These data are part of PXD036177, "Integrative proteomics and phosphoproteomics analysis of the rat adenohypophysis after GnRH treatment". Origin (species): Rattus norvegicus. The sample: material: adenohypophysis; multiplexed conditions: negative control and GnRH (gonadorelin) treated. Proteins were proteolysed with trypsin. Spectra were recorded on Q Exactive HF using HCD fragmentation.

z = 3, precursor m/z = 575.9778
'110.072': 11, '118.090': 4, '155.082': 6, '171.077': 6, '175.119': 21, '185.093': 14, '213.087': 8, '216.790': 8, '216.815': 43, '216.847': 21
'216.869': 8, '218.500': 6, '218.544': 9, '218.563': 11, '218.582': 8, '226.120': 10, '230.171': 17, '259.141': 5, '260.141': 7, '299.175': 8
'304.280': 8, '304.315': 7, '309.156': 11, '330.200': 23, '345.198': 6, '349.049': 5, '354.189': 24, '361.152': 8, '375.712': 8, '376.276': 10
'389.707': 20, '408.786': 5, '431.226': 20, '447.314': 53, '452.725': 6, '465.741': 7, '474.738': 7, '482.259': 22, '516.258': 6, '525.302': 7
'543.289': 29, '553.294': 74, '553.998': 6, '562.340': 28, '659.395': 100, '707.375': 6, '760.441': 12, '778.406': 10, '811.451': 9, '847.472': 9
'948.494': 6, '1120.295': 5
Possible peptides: {"[+229.1629]-DHAPGATSTPDAK[+229.1629]": "confident"}
Mods: a TMT 6/10/11-plex tag on the N-terminus and a TMT 6/10/11-plex tag on K13 | Share of listed intensity explained: 63% | Bonds covered: 11 of 12 | From protein: GPRIN family member 3 (Gprin3, A0ABK0LZG4) | Protein positions: 591-603 | Taxon: Rattus norvegicus | Order not shown by the fragments: P4-G5
Peak annotations:
'110.072': 11 imm H, '118.090': 4 ?, '155.082': 6 int(PG), '171.077': 6 ?, '175.119': 21 ?, '185.093': 14 int(PD-28), '213.087': 8 int(PD), '216.790': 8 ?, '216.815': 43 ?, '216.847': 21 ?
'216.869': 8 ?, '218.500': 6 ?, '218.544': 9 ?, '218.563': 11 ?, '218.582': 8 ?, '226.120': 10 int(APG), '230.171': 17 tag ion, '259.141': 5 ?, '260.141': 7 ?, '299.175': 8 ?
'304.280': 8 ?, '304.315': 7 ?, '309.156': 11 ?, '330.200': 23 y4^2+, '345.198': 6 b1, '349.049': 5 ?, '354.189': 24 b5^2+, '361.152': 8 ?, '375.712': 8 ?, '376.276': 10 y1
'389.707': 20 b6^2+, '408.786': 5 ?, '431.226': 20 b7-18^2+, '447.314': 53 y2, '452.725': 6 ?, '465.741': 7 ?, '474.738': 7 b8-18^2+, '482.259': 22 b2, '516.258': 6 ?, '525.302': 7 a3
'543.289': 29 ?, '553.294': 74 b3, '553.998': 6 ?, '562.340': 28 y3, '659.395': 100 y4, '707.375': 6 b5, '760.441': 12 y5, '778.406': 10 b6, '811.451': 9 ?, '847.472': 9 y6
'948.494': 6 ?, '1120.295': 5 ?